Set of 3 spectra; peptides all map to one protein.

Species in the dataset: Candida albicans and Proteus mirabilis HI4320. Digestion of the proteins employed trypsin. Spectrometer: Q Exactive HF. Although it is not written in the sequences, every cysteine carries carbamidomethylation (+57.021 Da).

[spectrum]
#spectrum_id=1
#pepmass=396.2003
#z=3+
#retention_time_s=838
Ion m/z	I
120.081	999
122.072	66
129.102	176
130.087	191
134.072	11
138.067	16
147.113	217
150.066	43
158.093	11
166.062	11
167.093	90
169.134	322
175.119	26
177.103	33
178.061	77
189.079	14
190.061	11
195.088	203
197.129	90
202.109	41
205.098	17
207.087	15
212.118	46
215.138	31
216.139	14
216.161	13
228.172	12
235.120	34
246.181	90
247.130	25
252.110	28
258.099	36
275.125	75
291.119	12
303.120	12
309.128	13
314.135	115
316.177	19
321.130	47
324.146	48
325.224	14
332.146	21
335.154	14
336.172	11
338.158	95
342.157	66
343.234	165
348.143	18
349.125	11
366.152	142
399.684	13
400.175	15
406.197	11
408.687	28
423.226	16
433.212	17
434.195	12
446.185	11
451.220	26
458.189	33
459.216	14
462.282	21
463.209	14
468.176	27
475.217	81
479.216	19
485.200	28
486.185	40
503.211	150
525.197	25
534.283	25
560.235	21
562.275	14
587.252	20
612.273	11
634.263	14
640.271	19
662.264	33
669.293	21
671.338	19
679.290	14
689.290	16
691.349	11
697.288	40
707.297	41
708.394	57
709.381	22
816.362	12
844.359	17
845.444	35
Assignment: FGHHGGNHPVK
Assignment confidence: near certain, 99%
Annotated peaks:
- 120.08: immonium F
- 129.10: y(1)-H2O+
- 130.09: y(1)-NH3+
- 147.11: y(1)+
- 177.10: a(2)+
- 205.10: b(2)+
- 228.17: y(2)-H2O+
- 246.18: y(2)+
- 252.11: internal HGG
- 324.15: b(3)-H2O+
- 325.22: y(3)-H2O+
- 332.15: internal GHH
- 342.16: b(3)+
- 343.23: y(3)+
- 366.15: internal HGGN
- 423.23: y(8)++
- 451.22: a(4)+
- 462.28: y(4)-H2O+
- 479.22: b(4)+
- 689.29: b(7)-H2O+
- 691.35: y(7)-NH3+
- 707.30: b(7)+
- 816.36: a(8)+
- 844.36: b(8)+
- 845.44: y(8)+

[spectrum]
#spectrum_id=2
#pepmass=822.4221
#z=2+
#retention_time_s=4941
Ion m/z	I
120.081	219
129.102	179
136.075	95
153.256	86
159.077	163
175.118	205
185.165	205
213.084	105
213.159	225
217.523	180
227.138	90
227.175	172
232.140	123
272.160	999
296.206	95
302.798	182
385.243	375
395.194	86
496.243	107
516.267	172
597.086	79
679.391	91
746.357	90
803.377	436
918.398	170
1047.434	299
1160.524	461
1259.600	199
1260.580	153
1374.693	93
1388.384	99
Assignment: SAILVLEDGTEFHGR
Assignment confidence: near certain, 99%
Annotated peaks:
- 120.08: immonium F
- 159.08: b(2)+
- 175.12: y(1)+
- 185.17: internal LV-CO
- 213.16: internal LV
- 227.18: internal IL
- 232.14: y(2)+
- 272.16: b(3)+
- 385.24: b(4)+
- 516.27: y(4)+
- 746.36: y(6)+
- 803.38: y(7)+
- 918.40: y(8)+
- 1160.52: y(10)+
- 1259.60: y(11)+

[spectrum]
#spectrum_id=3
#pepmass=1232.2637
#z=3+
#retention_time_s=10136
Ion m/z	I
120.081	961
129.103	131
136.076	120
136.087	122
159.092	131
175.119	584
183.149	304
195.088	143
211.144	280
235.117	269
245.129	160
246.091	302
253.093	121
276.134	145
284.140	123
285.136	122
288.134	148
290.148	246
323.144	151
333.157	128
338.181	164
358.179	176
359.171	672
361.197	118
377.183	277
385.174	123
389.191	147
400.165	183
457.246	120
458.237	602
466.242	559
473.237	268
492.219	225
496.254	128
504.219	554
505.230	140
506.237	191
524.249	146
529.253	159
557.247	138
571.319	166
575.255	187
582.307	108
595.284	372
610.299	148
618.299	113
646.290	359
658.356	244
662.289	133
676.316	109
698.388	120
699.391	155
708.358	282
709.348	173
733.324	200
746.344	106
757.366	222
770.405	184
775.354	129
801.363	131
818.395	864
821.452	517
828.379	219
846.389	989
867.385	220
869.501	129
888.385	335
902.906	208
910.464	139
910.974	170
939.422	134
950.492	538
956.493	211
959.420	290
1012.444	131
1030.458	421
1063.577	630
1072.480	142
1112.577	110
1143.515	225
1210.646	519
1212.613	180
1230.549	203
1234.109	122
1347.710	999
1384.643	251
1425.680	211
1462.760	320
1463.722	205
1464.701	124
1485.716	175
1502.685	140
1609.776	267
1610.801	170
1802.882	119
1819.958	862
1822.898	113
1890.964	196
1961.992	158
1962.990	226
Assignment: AAFSFQGHPEASPGPHDAAPLFDHFIELIEQYR
Assignment confidence: near certain, 99%
Annotated peaks:
- 120.08: immonium F
- 136.08: immonium Y
- 175.12: y(1)+
- 183.15: internal PL-CO
- 195.09: internal GH
- 211.14: internal PL
- 235.12: internal HP
- 253.09: internal HD
- 276.13: internal FQ
- 285.14: internal HF
- 290.15: b(3)+
- 323.14: internal QGH
- 333.16: internal FQG
- 338.18: y(2)+
- 359.17: b(4)-H2O+
- 377.18: b(4)+
- 385.17: internal PEAS
- 389.19: internal PGPH
- 466.24: y(3)+
- 473.24: internal PLFD
- 492.22: internal PHDAA
- 496.25: a(5)+
- 504.22: internal PGPHD
- 506.24: b(5)-H2O+
- 524.25: b(5)+
- 575.26: internal PGPHDA
- 595.28: y(4)+
- 610.30: internal PLFDH
- 708.36: y(5)+
- 757.37: internal PLFDHF
- 801.36: b(16)-NH3++
- 818.40: a(8)+
- 821.45: y(6)+
- 828.38: b(8)-H2O+
- 846.39: b(8)+
- 867.39: b(17)++
- 902.91: b(18)++
- 910.46: y(14)++
- 910.97: y(14)++ 13C
- 950.49: y(7)+
- 1063.58: y(8)+
- 1072.48: b(10)+
- 1143.52: b(11)+
- 1210.65: y(9)+
- 1230.55: b(12)+
- 1347.71: y(10)+
- 1384.64: b(14)+
- 1462.76: y(11)+
- 1485.72: b(28)-NH3++
- 1609.78: y(12)+
- 1802.88: y(14)-NH3+
- 1819.96: y(14)+
- 1890.96: y(15)+
- 1961.99: y(16)+
- 1962.99: y(16)+ 13C

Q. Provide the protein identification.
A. Carbamoyl phosphate synthase small chain (carA, B4F2U0, Proteus mirabilis).

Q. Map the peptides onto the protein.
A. SAILVLEDGTEFHGR (4-18), FGHHGGNHPVK (288-298), AAFSFQGHPEASPGPHDAAPLFDHFIELIEQYR (346-378).

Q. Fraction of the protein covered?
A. Of the 387 residues in the protein, the peptides cover 59, or 15%.